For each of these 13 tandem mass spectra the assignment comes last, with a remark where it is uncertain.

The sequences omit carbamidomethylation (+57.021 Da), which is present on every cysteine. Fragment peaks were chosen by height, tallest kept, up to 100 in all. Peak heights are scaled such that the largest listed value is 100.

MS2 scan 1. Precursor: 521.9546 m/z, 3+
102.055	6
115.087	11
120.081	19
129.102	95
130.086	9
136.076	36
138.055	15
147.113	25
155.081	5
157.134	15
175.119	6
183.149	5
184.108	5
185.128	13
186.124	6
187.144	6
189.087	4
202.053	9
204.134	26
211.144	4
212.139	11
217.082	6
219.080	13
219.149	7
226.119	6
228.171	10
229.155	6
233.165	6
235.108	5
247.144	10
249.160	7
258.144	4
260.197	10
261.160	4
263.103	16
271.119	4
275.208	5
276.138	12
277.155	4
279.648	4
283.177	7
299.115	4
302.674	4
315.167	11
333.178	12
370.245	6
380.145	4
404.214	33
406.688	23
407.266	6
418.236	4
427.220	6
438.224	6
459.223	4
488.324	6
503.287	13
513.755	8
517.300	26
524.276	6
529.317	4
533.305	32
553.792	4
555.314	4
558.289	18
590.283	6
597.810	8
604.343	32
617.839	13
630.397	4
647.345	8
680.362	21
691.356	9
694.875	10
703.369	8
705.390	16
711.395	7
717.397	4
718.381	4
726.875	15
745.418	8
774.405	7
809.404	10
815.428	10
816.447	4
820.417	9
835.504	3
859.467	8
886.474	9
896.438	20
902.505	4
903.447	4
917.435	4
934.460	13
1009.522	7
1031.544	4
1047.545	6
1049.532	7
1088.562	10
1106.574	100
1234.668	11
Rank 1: (ac)-VKVFLNDTAGSNKK isolated at M+1 (0.99)
Theoretical neutral mass: 1561.8464 Da
What each peak is: 147.113 y1, 275.208 y2, 533.305 y5, 604.343 y6, 302.674 y6^2, 705.390 y7, 820.417 y8, 934.460 y9, 1047.545 y10, 524.276 y10^2, 597.810 y11^2, 647.345 y12^2, 711.395 y13^2, 185.128 b3^2, 129.102 y1-H2O, 130.086 y1-NH3, 917.435 y9-NH3, 459.223 y9-NH3^2, 120.081 imm(F)

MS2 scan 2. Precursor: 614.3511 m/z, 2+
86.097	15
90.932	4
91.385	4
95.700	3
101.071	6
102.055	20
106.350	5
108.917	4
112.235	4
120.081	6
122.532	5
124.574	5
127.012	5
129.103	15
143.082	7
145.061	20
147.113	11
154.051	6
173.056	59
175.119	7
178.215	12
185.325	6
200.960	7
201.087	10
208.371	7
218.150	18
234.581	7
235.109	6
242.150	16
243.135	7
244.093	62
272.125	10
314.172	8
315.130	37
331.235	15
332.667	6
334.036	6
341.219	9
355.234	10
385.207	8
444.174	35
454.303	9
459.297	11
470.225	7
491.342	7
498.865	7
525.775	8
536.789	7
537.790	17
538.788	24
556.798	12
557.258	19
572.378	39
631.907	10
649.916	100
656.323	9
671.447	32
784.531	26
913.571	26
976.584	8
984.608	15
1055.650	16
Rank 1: (ac)-EAAELVLQIAK isolated at M+1 (0.90)
Theoretical neutral mass: 1225.6918 Da
What each peak is: 147.113 y1, 218.150 y2, 331.235 y3, 459.297 y4, 572.378 y5, 671.447 y6, 784.531 y7, 913.571 y8, 984.608 y9, 1055.650 y10, 129.103 y1-H2O, 272.125 internal AAE, 314.172 internal AEL, 341.219 internal VLQ, 355.234 internal LQI, 385.207 internal AAEL, 454.303 internal LVLQ, 86.097 imm(L/I), 101.071 imm(Q), 102.055 imm(E)

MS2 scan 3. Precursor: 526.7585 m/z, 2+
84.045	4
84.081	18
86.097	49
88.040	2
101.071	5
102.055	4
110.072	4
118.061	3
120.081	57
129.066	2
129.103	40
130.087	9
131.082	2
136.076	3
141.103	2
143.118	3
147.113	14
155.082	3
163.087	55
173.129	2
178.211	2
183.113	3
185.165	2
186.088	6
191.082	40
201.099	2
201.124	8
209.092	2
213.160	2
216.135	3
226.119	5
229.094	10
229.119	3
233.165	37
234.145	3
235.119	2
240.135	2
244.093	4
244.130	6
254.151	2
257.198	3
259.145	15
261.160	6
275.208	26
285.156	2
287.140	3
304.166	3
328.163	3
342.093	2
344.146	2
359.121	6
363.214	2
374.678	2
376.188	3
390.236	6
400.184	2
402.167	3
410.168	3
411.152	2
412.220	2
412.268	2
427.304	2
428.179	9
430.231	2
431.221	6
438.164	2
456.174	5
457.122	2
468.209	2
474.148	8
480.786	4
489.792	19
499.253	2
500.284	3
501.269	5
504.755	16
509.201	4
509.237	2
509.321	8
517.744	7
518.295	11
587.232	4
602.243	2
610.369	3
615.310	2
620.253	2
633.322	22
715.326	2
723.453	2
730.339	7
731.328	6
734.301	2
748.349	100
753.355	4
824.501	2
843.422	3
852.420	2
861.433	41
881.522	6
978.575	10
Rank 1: (ac)-FIDDQDKK isolated at M+2 (0.90)
Theoretical neutral mass: 1049.5029 Da
What each peak is: 147.113 y1, 275.208 y2, 390.236 y3, 518.295 y4, 633.322 y5, 748.349 y6, 374.678 y6^2, 861.433 y7, 431.221 y7^2, 129.103 y1-H2O, 130.087 y1-NH3, 257.198 y2-H2O, 500.284 y4-H2O, 501.269 y4-NH3, 615.310 y5-H2O, 730.339 y6-H2O, 731.328 y6-NH3, 843.422 y7-H2O, 400.184 b3-H2O, 201.124 internal ID-CO, 216.135 internal DK-CO, 229.119 internal ID, 244.093 internal DQ, 244.130 internal DK, 344.146 internal IDD, 359.121 internal DDQ, 474.148 internal DDQD, 84.045 imm(Q-NH3), 84.081 imm(K-NH3), 86.097 imm(L/I), 88.040 imm(D), 101.071 imm(Q), 120.081 imm(F)

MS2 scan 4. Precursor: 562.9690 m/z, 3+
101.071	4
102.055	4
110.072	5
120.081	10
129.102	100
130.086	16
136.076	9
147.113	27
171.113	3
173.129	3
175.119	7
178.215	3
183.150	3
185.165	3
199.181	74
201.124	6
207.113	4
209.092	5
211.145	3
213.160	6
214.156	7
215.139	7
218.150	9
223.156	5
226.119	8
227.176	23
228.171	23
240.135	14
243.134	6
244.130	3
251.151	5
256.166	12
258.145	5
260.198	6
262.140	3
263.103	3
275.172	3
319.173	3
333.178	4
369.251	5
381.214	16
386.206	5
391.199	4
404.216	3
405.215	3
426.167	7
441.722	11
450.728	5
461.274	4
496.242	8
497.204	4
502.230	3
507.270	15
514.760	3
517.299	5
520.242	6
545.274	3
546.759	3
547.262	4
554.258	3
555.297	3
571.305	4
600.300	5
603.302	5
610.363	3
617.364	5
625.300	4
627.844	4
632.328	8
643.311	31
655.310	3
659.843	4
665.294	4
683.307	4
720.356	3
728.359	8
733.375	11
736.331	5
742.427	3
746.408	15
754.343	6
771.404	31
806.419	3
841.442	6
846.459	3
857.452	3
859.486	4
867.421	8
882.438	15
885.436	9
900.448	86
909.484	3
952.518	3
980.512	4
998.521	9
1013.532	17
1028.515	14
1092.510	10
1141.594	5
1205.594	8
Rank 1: unidentified

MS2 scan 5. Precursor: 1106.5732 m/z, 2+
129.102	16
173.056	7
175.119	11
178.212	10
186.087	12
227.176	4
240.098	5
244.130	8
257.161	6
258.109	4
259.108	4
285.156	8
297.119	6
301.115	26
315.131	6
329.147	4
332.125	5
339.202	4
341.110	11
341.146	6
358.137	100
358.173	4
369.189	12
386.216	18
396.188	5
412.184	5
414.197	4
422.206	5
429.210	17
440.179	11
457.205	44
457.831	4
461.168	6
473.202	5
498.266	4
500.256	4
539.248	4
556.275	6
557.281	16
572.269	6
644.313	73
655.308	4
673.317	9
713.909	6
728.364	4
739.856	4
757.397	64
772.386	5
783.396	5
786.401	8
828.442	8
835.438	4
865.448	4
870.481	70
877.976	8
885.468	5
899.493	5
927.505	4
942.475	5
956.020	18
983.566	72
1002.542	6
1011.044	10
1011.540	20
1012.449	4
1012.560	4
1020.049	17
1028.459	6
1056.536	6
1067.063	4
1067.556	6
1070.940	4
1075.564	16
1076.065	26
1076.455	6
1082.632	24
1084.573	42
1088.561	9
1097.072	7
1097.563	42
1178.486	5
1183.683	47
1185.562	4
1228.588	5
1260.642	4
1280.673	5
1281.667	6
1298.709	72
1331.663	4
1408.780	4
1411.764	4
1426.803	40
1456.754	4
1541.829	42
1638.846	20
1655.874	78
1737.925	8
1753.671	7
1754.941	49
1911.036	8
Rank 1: (ac)-EQ(deam)GVVNDKDTVIIISGNPNR isolated at M+1 (0.90)
Theoretical neutral mass: 2210.1179 Da
What each peak is: 175.119 y1, 386.216 y3, 500.256 y4, 557.281 y5, 644.313 y6, 757.397 y7, 870.481 y8, 983.566 y9, 1082.632 y10, 1183.683 y11, 1298.709 y12, 1426.803 y13, 713.909 y13^2, 1541.829 y14, 1655.874 y15, 828.442 y15^2, 1754.941 y16, 877.976 y16^2, 927.505 y17^2, 1911.036 y18, 956.020 y18^2, 1028.459 b9, 369.189 y3-NH3, 1638.846 y15-NH3, 1737.925 y16-NH3, 1011.540 y19-H2O^2, 1097.072 precursor-H2O^2, 1097.563 precursor-NH3^2, 227.176 internal II, 244.130 internal DK, 259.108 internal SGN, 329.147 internal VND, 358.173 internal NDK, 473.202 internal NDKD

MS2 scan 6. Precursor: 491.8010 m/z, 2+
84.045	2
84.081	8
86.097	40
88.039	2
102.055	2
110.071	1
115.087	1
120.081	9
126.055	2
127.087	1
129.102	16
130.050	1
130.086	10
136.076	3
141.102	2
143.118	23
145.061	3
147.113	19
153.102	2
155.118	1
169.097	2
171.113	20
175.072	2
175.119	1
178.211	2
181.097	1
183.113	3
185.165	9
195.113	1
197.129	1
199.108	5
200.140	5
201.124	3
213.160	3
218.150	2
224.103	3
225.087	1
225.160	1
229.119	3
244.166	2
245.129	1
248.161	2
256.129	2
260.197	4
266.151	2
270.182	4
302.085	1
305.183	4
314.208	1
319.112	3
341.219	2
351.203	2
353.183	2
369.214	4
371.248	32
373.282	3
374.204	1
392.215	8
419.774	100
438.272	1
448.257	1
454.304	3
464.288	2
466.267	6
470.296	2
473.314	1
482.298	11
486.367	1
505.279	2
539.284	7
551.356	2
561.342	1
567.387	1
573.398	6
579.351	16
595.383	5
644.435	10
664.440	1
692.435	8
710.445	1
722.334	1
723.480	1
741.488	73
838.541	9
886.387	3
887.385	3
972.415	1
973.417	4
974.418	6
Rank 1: (ac)-TPPASILIK isolated at M+1 (0.99)
Theoretical neutral mass: 980.5906 Da
What each peak is: 147.113 y1, 260.197 y2, 373.282 y3, 486.367 y4, 573.398 y5, 644.435 y6, 741.488 y7, 371.248 y7^2, 838.541 y8, 419.774 y8^2, 129.102 y1-H2O, 130.086 y1-NH3, 314.208 y6-NH3^2, 723.480 y7-H2O, 482.298 precursor-H2O^2, 141.102 internal PA-CO, 169.097 internal PA, 183.113 internal SI-H2O, 195.113 internal PP, 201.124 internal SI, 256.129 internal PAS, 266.151 internal PPA, 353.183 internal PPAS, 369.214 internal PASI, 466.267 internal PPASI, 579.351 internal PPASIL, 595.383 internal PASILI, 84.081 imm(K-NH3), 86.097 imm(L/I)

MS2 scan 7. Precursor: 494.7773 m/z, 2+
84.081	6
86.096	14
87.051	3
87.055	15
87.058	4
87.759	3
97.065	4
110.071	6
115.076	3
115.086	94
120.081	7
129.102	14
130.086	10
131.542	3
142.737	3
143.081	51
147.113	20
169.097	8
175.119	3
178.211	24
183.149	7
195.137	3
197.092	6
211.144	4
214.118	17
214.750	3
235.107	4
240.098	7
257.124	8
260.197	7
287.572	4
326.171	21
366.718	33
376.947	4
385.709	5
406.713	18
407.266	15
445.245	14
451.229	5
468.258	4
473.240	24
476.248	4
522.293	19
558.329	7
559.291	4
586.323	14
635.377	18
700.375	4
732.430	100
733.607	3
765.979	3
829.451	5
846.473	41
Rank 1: (ac)-VNPLDFLK isolated at M+1 (0.85); something else (0.15)
Theoretical neutral mass: 986.5437 Da
What each peak is: 147.113 y1, 260.197 y2, 407.266 y3, 522.293 y4, 635.377 y5, 732.430 y6, 366.718 y6^2, 846.473 y7, 129.102 y1-H2O, 130.086 y1-NH3, 829.451 y7-NH3, 326.171 internal PLD, 473.240 internal PLDF, 586.323 internal PLDFL, 84.081 imm(K-NH3), 86.096 imm(L/I), 87.055 imm(N), 120.081 imm(F)

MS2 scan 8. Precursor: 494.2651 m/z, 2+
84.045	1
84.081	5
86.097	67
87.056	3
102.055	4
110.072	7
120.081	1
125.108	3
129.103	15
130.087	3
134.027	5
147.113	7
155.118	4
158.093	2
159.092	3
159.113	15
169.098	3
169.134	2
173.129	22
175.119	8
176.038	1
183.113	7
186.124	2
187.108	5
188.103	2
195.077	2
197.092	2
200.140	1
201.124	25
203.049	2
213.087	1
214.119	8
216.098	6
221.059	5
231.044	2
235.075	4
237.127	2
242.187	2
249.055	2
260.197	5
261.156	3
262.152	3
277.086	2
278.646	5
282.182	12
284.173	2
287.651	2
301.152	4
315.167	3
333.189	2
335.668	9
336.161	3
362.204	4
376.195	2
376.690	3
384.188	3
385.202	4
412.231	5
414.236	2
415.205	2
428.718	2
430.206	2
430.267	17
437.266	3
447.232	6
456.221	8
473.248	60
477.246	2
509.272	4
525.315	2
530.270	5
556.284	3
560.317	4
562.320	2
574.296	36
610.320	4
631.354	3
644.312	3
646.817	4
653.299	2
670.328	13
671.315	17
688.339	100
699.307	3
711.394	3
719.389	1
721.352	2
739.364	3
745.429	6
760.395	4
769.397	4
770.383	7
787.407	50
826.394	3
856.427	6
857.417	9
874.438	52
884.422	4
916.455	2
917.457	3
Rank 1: no peptide assigned

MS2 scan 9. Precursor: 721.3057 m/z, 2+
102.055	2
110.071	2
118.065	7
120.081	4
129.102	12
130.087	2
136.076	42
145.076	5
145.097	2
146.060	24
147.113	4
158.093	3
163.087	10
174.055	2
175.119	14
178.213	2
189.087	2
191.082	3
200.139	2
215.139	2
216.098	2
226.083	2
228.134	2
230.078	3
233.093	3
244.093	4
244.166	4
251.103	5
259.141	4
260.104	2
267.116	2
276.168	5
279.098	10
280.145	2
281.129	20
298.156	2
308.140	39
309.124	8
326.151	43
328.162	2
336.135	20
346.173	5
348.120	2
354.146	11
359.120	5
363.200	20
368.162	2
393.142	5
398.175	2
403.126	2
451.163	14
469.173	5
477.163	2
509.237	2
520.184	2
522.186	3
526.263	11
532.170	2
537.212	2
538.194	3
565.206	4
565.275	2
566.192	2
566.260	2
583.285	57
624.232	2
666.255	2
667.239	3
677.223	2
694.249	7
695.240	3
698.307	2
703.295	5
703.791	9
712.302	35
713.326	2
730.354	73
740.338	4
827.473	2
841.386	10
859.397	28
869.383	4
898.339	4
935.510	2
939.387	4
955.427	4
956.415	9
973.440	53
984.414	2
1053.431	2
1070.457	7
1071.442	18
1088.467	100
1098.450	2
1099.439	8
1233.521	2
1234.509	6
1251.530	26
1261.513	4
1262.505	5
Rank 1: unknown

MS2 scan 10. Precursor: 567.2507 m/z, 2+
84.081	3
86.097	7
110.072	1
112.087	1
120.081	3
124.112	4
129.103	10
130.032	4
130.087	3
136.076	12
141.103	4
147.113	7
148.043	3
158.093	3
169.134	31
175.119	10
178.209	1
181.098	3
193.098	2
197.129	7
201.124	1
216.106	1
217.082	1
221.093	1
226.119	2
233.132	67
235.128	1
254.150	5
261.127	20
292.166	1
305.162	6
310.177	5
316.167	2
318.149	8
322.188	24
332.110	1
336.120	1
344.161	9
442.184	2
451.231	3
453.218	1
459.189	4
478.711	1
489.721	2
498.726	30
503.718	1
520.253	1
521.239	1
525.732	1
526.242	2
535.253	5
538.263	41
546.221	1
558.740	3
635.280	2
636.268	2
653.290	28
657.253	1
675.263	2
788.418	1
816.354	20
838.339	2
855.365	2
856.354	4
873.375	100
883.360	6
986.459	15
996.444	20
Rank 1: M(ox)LGYDSEFR (0.99)
Theoretical neutral mass: 1132.4859 Da
What each peak is: 175.119 y1, 322.188 y2, 451.231 y3, 538.263 y4, 653.290 y5, 816.354 y6, 873.375 y7, 986.459 y8, 261.127 b2, 318.149 b3, 158.093 y1-NH3, 305.162 y2-NH3, 520.253 y4-H2O, 521.239 y4-NH3, 635.280 y5-H2O, 636.268 y5-NH3, 855.365 y7-H2O, 856.354 y7-NH3, 197.129 b2-CH4SO, 254.150 b3-CH4SO, 233.132 a2, 535.253 precursor-CH4SO^2, 558.740 precursor-NH3^2, 193.098 internal GY-CO, 217.082 internal SE, 221.093 internal GY, 332.110 internal DSE, 336.120 internal GYD, 86.097 imm(L/I), 112.087 imm(R-NH3), 120.081 imm(F), 136.076 imm(Y)

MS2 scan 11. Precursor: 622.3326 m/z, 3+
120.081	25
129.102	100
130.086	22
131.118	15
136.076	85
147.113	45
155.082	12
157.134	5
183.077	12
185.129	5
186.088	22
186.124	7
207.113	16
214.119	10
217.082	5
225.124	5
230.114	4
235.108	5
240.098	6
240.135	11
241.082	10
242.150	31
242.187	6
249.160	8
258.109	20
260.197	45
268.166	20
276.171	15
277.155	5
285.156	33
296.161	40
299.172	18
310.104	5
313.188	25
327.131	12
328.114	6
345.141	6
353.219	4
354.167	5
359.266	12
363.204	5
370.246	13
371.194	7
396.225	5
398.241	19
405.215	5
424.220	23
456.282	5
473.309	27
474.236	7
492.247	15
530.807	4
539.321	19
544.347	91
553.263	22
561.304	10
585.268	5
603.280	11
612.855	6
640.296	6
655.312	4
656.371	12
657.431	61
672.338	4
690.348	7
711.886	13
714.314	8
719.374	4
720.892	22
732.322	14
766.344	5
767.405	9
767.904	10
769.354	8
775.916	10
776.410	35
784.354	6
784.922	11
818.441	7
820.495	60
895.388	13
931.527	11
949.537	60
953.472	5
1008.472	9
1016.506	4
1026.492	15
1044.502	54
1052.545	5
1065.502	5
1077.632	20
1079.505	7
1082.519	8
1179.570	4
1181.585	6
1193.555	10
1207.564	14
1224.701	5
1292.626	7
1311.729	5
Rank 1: (pyro)-EALQESFKEYIANVIK isolated at M+1 (0.99)
Theoretical neutral mass: 1862.9778 Da
What each peak is: 147.113 y1, 260.197 y2, 359.266 y3, 473.309 y4, 544.347 y5, 657.431 y6, 820.495 y7, 949.537 y8, 1077.632 y9, 539.321 y9^2, 1224.701 y10, 612.855 y10^2, 1311.729 y11, 656.371 y11^2, 720.892 y12^2, 784.922 y13^2, 561.304 y14^3, 183.077 b2, 296.161 b3, 424.220 b4, 553.263 b5, 640.296 b6, 1044.502 b9, 1207.564 b10, 129.102 y1-H2O, 130.086 y1-NH3, 242.187 y2-H2O, 456.282 y4-NH3, 931.527 y8-H2O, 530.807 y9-NH3^2, 711.886 y12-H2O^2, 775.916 y13-H2O^2, 776.410 y13-NH3^2, 769.354 b7-H2O, 1026.492 b9-H2O, 155.082 a2, 268.166 a3, 396.225 a4, 1016.506 a9, 1179.570 a10, 157.134 internal AL-CO, 185.129 internal AL, 186.088 internal AN, 186.124 internal NV-CO, 207.113 internal SF-CO, 214.119 internal NV, 217.082 internal ES, 230.114 internal QE-CO, 235.108 internal SF, 240.098 internal QE-H2O, 242.150 internal LQ, 249.160 internal YI-CO, 258.109 internal QE, 276.171 internal FK, 277.155 internal YI, 285.156 internal ANV, 299.172 internal IAN, 313.188 internal ALQ, 327.131 internal QES-H2O, 345.141 internal QES, 363.204 internal SFK, 371.194 internal LQE, 398.241 internal IANV, 405.215 internal FKE, 492.247 internal ESFK, 120.081 imm(F), 136.076 imm(Y)

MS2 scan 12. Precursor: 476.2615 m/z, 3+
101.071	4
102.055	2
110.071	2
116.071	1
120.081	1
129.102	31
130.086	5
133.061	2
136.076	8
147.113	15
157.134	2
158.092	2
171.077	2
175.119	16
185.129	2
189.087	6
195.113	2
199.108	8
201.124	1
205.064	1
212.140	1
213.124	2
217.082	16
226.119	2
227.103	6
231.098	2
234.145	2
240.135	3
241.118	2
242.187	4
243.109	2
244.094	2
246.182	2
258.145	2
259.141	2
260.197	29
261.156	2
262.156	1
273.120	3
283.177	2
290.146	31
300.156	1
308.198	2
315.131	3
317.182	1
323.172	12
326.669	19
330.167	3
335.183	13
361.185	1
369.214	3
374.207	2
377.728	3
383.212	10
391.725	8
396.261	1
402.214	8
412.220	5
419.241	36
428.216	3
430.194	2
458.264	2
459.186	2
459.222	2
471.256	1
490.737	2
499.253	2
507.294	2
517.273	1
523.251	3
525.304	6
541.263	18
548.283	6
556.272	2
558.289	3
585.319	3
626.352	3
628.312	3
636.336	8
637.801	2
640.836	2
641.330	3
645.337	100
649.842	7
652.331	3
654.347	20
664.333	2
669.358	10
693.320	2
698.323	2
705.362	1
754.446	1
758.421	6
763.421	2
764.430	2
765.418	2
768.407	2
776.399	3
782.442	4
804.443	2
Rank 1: unassigned

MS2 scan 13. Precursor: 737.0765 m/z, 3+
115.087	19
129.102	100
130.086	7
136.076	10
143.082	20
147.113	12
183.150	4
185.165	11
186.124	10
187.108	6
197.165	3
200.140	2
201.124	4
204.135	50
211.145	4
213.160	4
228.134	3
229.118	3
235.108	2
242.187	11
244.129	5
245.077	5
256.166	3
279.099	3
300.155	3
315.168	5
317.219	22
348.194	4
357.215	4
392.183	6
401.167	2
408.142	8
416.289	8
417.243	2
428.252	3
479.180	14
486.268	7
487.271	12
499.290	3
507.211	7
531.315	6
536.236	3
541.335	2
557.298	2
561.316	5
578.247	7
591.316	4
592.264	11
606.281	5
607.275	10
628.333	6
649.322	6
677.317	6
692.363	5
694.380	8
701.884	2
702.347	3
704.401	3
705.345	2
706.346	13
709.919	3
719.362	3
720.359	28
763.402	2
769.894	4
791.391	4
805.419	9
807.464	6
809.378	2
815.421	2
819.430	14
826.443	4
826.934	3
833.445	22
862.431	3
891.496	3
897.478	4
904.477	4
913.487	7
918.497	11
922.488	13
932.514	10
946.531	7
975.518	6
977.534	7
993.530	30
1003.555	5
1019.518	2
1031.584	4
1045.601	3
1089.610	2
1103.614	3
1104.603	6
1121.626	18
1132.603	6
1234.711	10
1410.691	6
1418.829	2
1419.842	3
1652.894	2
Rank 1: (ac)-VIKDEYALIKADLYDVIGK isolated at M+1 (0.99)
Theoretical neutral mass: 2207.2089 Da
What each peak is: 147.113 y1, 204.135 y2, 317.219 y3, 416.289 y4, 531.315 y5, 694.380 y6, 807.464 y7, 922.488 y8, 993.530 y9, 1121.626 y10, 561.316 y10^2, 1234.711 y11, 1418.829 y13, 709.919 y13^2, 913.487 y16^2, 977.534 y17^2, 129.102 y1-H2O, 130.086 y1-NH3, 186.124 y2-H2O, 187.108 y2-NH3, 904.477 y8-H2O, 975.518 y9-H2O, 1103.614 y10-H2O, 1104.603 y10-NH3, 300.155 internal ADL, 315.168 internal KAD, 348.194 internal YAL, 357.215 internal IKD, 392.183 internal DLY, 408.142 internal DEY, 428.252 internal IKAD, 479.180 internal DEYA, 507.211 internal DLYD, 536.236 internal KDEY, 136.076 imm(Y), 1419.842 y13 iso1

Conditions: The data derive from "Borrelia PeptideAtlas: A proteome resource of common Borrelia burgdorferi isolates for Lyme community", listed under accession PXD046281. Taxon: Borreliella burgdorferi.